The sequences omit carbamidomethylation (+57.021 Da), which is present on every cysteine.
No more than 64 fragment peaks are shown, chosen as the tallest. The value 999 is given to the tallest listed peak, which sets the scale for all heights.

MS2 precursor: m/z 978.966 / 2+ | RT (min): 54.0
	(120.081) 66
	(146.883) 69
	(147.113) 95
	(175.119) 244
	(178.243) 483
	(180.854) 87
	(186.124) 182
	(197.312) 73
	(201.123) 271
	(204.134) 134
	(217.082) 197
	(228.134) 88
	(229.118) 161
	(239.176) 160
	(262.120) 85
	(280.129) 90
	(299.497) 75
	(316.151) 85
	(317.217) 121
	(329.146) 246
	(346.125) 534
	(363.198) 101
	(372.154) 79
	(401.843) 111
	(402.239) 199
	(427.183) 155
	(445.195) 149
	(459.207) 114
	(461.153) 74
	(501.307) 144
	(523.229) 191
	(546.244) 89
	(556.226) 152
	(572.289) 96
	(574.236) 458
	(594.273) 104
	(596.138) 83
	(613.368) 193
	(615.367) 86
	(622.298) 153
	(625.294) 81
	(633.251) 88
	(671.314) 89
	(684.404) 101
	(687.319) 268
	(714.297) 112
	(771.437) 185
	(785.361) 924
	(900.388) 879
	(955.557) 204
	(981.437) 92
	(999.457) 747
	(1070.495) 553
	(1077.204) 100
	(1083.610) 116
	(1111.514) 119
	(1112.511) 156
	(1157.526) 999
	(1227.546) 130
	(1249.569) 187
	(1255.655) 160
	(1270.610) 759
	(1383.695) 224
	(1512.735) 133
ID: DISEEILSAVDYVCTSR
Estimated confidence: almost certain
Also possible: none
Mods: only the fixed ones; Elemental formula: C82H133N21O32S; Explained intensity: 63%; Bond coverage: 14 of 16; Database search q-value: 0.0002; Neutral mass: 1955.917 Da
Annotation: 175.119 is y1 | 201.123 is a2 | 217.082 is SE internal | 229.118 is b2 | 316.151 is b3 | 346.125 is SEE internal | 363.198 is y3 | 427.183 is b4-18 | 445.195 is b4 | 459.207 is ISEE internal | 523.229 is y4 | 546.244 is a5 | 556.226 is b5-18 | 574.236 is b5 | 622.298 is y5 | 687.319 is b6 | 785.361 is y6 | 900.388 is y7 | 981.437 is y8-18 | 999.457 is y8 | 1070.495 is y9 | 1157.526 is y10 | 1270.610 is y11 | 1383.695 is y12 | 1512.735 is y13

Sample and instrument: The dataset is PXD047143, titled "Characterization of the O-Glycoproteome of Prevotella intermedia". The biological material was derived from Prevotella intermedia ATCC 25611 = DSM 20706. The sample: strain: ATCC 25611. The digestion used trypsin. Measured on Orbitrap Fusion Lumos (HCD).